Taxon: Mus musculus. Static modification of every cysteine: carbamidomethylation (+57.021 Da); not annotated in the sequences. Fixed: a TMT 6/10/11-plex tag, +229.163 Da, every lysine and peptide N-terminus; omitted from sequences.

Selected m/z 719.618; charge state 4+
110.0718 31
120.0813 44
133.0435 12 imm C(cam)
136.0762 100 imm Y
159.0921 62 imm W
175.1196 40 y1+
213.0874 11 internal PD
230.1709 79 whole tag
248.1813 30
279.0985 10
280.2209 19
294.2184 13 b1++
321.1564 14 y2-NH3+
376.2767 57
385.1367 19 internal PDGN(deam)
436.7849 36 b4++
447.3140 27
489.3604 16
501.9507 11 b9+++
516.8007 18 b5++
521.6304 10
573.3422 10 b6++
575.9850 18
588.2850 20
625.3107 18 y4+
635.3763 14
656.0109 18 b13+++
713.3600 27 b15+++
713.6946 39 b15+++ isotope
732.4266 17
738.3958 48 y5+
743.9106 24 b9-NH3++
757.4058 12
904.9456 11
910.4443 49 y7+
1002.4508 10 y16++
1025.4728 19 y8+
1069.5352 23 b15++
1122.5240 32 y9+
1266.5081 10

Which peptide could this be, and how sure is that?
KLGDCISRDSYPDGN(deam)ITWYR (prob. 99%)

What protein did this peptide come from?
CD166 antigen (Alcam, Q61490), residues 153 to 172.